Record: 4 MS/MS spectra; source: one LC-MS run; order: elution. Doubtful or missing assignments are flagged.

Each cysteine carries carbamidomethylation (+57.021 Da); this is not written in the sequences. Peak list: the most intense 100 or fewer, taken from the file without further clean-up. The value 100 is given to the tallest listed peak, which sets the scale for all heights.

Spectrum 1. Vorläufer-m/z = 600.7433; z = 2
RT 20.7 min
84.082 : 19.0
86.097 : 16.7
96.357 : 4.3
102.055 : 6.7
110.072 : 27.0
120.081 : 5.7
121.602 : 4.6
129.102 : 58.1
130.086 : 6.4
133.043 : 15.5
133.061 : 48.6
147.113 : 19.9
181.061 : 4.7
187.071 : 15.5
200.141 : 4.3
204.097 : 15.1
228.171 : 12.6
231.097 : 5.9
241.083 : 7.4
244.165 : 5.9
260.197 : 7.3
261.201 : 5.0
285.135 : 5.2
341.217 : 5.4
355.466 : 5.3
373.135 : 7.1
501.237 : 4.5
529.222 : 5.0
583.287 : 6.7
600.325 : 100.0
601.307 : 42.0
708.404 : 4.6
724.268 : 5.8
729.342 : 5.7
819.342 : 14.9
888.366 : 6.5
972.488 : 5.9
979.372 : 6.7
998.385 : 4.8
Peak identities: nothing assigned
Match: unidentified

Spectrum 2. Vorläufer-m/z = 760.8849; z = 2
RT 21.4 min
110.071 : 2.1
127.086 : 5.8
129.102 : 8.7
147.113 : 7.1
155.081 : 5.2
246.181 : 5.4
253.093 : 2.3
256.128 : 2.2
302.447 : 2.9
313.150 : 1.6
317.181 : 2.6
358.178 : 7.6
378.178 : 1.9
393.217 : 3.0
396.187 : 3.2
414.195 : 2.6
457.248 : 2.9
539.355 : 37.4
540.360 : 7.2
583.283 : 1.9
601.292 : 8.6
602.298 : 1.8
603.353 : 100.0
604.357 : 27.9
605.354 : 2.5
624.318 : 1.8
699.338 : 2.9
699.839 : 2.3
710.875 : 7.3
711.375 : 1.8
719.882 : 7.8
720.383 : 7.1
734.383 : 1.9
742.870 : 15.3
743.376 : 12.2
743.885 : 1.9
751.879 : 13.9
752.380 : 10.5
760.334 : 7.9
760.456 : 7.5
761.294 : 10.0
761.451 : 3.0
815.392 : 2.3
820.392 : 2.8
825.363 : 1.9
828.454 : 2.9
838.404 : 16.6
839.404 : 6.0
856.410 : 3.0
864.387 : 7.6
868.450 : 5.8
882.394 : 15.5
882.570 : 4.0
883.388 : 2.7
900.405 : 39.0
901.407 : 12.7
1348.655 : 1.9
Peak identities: nothing assigned
Match: none found

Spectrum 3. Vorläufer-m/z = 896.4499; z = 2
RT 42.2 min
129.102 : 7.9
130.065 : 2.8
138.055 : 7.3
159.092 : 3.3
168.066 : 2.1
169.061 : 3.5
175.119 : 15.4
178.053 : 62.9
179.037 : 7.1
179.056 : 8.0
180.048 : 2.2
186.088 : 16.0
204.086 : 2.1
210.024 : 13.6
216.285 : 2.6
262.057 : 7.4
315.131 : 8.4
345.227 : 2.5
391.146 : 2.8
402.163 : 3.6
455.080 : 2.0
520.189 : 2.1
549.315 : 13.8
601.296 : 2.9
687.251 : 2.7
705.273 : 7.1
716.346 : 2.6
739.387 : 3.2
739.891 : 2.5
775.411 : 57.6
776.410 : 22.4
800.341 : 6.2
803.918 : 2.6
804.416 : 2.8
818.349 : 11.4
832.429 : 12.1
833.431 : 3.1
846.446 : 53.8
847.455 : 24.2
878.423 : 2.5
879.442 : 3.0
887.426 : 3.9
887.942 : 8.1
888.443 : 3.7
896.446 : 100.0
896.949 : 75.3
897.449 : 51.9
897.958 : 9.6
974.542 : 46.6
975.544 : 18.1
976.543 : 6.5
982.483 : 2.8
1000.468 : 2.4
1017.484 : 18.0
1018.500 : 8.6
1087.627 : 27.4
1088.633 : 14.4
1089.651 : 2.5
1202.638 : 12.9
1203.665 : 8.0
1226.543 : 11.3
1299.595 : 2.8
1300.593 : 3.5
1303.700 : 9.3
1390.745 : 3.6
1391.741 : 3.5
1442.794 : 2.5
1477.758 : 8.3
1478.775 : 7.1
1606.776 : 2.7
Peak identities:
169.061,b2-NH3
175.119,y1
186.088,b2
315.131,b3
345.227,y3
391.146,int SSTD
402.163,b4
549.315,y5
601.296,int PEGFAV
687.251,b7-H2O
705.273,b7
739.387,y14++
739.891,y14++ iso1
775.411,y7
776.410,y7 iso1
800.341,b8-H2O
803.918,y15++
804.416,y15++ iso1
818.349,b8
846.446,y8
847.455,y8 iso1
887.942,p-NH3++
888.443,p-NH3++ iso1
896.446,p++
896.949,p++ iso1
897.449,p++ iso2
897.958,p++ iso3
974.542,y9
975.544,y9 iso1
976.543,y9 iso2
1000.468,b10-NH3
1017.484,b10
1087.627,y10
1088.633,y10 iso1
1226.543,b12-NH3
1300.593,b13
1303.700,y12
1390.745,y13
1391.741,y13 iso1
1477.758,y14
Match: GQESSTDIKAPEGFAVR - high
Elemental formula: C76H122N22O28

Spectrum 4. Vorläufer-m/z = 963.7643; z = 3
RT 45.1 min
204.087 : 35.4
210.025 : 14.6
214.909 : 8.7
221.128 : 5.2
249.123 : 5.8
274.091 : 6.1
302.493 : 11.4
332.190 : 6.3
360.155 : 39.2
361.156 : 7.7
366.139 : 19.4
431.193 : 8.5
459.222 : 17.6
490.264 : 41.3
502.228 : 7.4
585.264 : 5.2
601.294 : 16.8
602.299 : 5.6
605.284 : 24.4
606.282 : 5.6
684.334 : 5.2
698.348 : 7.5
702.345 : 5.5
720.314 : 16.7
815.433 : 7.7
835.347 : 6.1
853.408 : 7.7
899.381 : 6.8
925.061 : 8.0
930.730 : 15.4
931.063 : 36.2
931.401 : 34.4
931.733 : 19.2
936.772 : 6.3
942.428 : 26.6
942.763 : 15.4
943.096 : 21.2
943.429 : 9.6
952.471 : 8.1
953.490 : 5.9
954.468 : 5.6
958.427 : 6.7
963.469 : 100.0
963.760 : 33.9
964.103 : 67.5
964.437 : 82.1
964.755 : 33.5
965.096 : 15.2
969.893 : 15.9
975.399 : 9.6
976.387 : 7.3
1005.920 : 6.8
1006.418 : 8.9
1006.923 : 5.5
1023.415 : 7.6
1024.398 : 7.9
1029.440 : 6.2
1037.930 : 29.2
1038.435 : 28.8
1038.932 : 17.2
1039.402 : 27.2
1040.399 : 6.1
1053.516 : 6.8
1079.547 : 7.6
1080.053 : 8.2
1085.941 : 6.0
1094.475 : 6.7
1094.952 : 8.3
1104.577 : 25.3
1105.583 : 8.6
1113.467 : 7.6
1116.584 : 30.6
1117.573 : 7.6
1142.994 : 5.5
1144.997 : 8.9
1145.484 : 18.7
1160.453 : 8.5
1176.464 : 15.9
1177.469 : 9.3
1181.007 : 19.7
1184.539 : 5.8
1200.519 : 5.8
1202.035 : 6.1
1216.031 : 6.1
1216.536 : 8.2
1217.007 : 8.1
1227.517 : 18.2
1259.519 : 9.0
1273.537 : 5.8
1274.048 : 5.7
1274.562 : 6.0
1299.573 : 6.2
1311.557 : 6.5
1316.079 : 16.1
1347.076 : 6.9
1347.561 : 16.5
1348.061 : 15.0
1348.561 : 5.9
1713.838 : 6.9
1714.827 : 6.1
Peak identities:
332.190,y3
360.155,int PFD
361.156,int PFD iso1
431.193,int PFDA
459.222,b4
490.264,y5
502.228,int PFDAA
601.294,b6
602.299,b6 iso1
605.284,y6
606.282,y6 iso1
684.334,b7-H2O
702.345,b7
720.314,y7
815.433,b8
835.347,y8
942.428,p-CH4SO+++
942.763,p-CH4SO+++ iso1
943.096,p-CH4SO+++ iso2
943.429,p-CH4SO+++ iso3
952.471,b9
954.468,b19++
963.760,p+++
964.103,p+++ iso1
964.437,p+++ iso2
975.399,y10-CH4SO
1037.930,y20++
1038.435,y20++ iso1
1038.932,y20++ iso2
1039.402,y10
1040.399,y10 iso1
1053.516,b10
1085.941,y21-NH3++
1094.475,y21++
1142.994,b22++
1144.997,y22++
1176.464,y11
1177.469,y11 iso1
1200.519,b23++
1216.031,y24++
1216.536,y24++ iso1
1273.537,y25++
1274.048,y25++ iso1
1311.557,y13-CH4SO
1347.076,y26++
1713.838,b17
1714.827,b17 iso1
Match: VPFDAATLHTSTAMAAQHGM[Oxidation]DDDGTGQK - fairly high
Elemental formula: C119H185N35O45S2

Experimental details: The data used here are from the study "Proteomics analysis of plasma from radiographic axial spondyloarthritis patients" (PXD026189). Material from Homo sapiens was analysed. Sample conditions: material: depleted plasma; treatment: adalimumab; clinical group: axial spondyloarthritis, non-responder. Protease for the digest: trypsin. Instrument of acquisition: Q Exactive HF.